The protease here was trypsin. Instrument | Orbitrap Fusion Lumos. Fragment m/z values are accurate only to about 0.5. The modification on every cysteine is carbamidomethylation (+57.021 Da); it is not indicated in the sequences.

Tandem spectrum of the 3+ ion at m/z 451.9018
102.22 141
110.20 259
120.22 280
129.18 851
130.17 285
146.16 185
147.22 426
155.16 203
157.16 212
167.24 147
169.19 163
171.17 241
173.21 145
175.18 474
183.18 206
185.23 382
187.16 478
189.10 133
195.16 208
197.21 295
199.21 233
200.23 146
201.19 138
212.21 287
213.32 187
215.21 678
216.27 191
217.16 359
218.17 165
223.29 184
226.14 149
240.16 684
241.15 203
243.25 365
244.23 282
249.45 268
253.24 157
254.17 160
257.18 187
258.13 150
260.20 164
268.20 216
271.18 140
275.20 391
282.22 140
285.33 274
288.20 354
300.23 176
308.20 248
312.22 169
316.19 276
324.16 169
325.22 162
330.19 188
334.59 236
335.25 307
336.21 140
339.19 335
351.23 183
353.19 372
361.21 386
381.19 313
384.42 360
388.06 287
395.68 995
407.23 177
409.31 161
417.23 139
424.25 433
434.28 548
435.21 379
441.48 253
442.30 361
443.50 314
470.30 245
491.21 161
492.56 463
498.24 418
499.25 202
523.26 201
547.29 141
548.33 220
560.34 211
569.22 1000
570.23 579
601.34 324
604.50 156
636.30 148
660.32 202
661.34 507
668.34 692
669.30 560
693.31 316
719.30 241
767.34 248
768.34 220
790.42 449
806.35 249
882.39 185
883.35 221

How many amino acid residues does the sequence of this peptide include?
Peptide length = 11 residues.

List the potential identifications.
{"EQLTDVVAHWR": "99%"}

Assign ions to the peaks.
110.20 = Imm-H; 175.18 = y1; 285.33 = y4²⁺ or b5-H2O²⁺; 334.59 = y5²⁺ or b6-H2O²⁺; 353.19 = b3-H2O; 361.21 = y2; 384.42 = y6²⁺; 492.56 = y8²⁺; 498.24 = y3; 569.22 = y4; 668.34 = y5; 767.34 = y6 or b7-H2O; 882.39 = y7

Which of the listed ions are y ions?
y1, y2, y3, y4, y5, y6, y7 and y8.

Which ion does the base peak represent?
At m/z 569.22 the ion is y4, which denotes the last 4 residues (AHWR), charge 1+.

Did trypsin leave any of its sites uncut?
No.